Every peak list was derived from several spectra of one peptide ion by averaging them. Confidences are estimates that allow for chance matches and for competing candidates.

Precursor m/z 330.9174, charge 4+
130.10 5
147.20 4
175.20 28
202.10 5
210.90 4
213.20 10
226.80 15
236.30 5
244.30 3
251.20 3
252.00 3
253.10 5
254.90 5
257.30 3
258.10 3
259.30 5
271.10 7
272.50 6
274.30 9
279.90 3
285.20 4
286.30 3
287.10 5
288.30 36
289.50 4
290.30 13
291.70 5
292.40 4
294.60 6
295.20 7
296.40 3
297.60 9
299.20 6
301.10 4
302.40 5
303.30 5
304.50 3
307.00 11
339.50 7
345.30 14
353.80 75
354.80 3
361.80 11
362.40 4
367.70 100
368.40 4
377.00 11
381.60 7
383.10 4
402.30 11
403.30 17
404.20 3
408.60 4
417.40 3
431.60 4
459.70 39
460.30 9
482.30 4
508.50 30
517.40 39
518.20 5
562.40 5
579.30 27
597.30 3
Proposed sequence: SHRPPMPDDLR (prob. 99%)
Mods: none; Elemental formula: C55H89N19O17S; Calculated mass: 1319.6405 Da; Order not shown by the fragments: S1-M6
Annotation: 175.20 -> y1; 288.30 -> y2; 307.00 -> b8^3; 353.80 -> b6^2; 402.30 -> b7^2; 403.30 -> y3; 404.20 -> y3+i; 459.70 -> b8^2; 508.50 -> b9-H2O^2; 517.40 -> b9^2

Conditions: The sample comes from Escherichia coli. The fragmentation method was CID. Low-resolution MS/MS; allow 0.5 m/z on fragment masses.